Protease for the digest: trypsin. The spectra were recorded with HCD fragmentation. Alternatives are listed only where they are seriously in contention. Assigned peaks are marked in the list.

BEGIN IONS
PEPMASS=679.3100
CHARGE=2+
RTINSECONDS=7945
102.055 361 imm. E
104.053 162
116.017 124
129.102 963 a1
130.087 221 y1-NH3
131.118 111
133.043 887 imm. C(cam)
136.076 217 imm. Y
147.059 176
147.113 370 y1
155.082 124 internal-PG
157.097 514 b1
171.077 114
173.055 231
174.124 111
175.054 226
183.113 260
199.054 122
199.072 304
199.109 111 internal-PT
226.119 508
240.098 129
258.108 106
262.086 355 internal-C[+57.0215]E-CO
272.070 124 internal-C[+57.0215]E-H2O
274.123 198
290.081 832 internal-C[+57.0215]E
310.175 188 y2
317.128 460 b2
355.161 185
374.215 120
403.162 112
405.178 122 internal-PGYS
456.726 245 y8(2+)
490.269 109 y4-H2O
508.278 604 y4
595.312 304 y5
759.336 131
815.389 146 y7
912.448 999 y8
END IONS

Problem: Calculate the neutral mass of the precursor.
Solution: 1356.605 Da, from (m/z − 1.00728) × 2.

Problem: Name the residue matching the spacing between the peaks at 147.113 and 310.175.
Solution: Peak-to-peak difference 163.062; matches tyrosine (Y), residue mass 163.063.

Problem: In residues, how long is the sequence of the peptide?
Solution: Number of residues: 11.

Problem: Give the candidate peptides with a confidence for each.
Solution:
#1 [+43.0058]-IC[+57.0215]EPGYSPTYK | secure

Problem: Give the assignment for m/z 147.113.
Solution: m/z 147.113: y1, the last residue (K), charge 1+.